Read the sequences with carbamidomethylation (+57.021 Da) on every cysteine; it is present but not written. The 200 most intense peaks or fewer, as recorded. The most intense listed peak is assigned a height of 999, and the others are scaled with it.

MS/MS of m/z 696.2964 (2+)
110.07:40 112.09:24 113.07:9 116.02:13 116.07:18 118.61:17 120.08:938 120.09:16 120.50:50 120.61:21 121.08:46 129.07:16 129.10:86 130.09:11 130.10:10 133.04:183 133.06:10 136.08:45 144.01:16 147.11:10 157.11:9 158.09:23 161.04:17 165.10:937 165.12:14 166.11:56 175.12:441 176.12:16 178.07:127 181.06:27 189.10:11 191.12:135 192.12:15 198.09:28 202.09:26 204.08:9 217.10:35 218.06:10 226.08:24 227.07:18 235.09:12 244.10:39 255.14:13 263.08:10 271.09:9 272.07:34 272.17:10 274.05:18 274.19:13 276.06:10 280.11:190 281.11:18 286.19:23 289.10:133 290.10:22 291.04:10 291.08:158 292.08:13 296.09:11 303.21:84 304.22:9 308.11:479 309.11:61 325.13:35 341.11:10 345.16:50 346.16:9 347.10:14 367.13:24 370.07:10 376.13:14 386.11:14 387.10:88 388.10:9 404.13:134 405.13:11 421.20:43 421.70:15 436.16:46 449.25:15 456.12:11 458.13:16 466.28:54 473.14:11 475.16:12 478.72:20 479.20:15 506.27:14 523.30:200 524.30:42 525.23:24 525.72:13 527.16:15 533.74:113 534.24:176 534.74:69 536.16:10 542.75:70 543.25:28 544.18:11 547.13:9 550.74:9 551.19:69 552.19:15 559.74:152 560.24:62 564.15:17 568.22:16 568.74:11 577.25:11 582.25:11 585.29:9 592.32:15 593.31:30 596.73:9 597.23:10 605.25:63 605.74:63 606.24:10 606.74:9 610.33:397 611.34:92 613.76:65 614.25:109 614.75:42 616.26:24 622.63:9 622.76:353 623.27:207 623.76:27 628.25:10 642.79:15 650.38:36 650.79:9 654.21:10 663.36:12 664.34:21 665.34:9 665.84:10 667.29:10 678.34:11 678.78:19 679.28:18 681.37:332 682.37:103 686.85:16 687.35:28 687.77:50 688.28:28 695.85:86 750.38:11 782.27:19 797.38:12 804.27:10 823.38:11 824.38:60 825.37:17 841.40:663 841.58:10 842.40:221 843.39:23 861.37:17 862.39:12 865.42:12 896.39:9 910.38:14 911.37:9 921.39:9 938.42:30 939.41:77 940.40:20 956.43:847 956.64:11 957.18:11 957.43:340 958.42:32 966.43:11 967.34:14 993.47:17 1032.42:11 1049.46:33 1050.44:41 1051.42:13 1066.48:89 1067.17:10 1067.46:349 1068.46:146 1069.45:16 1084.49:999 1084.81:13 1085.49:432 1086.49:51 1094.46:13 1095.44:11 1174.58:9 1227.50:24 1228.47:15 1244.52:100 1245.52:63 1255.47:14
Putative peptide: FCQDCASGYKR [99%]
PTMs: only the fixed ones
Formula: C57H86N18O19S2
Precursor mass error: +1.8 ppm
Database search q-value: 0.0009
Source protein: Laminin subunit gamma-2 (LAMC2, Q13753)
Position in protein: 392-402
Protein's organism: Homo sapiens
Observed mass: 1390.578 Da
Specificity: one end was not made by the enzyme
Stretches of unproven order: none
Fragment matches:
- imm. R-NH3, 112.09
- imm. F, 120.08
- imm. C(cam), 133.04
- imm. Y, 136.08
- y1-H2O+, 157.11
- y1-NH3+, 158.09
- y1+, 175.12
- y1+ isotope, 176.12
- internal QD, 244.10
- a2+, 280.11
- a2+ isotope, 281.11
- y2-NH3+, 286.19
- internal CQ, 289.10
- internal CQ isotope, 290.10
- y2+, 303.21
- y2+ isotope, 304.22
- b2+, 308.11
- b2+ isotope, 309.11
- internal DCA, 347.10
- internal CASG, 376.13
- internal CQD, 404.13
- internal CQD isotope, 405.13
- y7++, 421.20
- y7++ isotope, 421.70
- b3+, 436.16
- y3-NH3+, 449.25
- y3+, 466.28
- internal QDCA, 475.16
- y8++, 478.72
- y4-NH3+, 506.27
- y4+, 523.30
- y4+ isotope, 524.30
- y9-H2O++, 533.74
- y9-NH3++, 534.24
- y9-NH3++ isotope, 534.74
- y9++, 542.75
- y9++ isotope, 543.25
- b4+, 551.19
- b4+ isotope, 552.19
- internal CQDC, 564.15
- y5-H2O+, 592.32
- y5+, 610.33
- y5+ isotope, 611.34
- y10-H2O++, 613.76
- y10-NH3++, 614.25
- y10-NH3++ isotope, 614.75
- y10++, 622.76
- y10++ isotope, 623.27
- y10++ 2nd isotope, 623.76
- y6-H2O+, 663.36
- y6-NH3+, 664.34
- y6-NH3+ isotope, 665.34
- y6+, 681.37
- y6+ isotope, 682.37
- b6+, 782.27
- y7-H2O+, 823.38
- y7-NH3+, 824.38
- y7+, 841.40
- y7+ isotope, 842.40
- y8-H2O+, 938.42
- y8-NH3+, 939.41
- y8+, 956.43
- y8+ isotope, 957.43
- y9-H2O+, 1066.48
- y9-NH3+, 1067.46
- y9-NH3+ isotope, 1068.46
- y9+, 1084.49
- y9+ isotope, 1085.49
- y9+ 2nd isotope, 1086.49
- y10-NH3+, 1227.50
- y10+, 1244.52
- y10+ isotope, 1245.52

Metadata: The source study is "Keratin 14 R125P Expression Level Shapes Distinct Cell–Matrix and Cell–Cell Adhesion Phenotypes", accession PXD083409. Sample organism: Homo sapiens. The sample: material: integrin adhesion complexes from keratinocytes; time: 72 h culture; extract: DTBP-crosslinked integrin adhesion complex isolation, in-gel trypsin digestion. The protein sample was treated with trypsin for digestion. The data come from Q Exactive HF.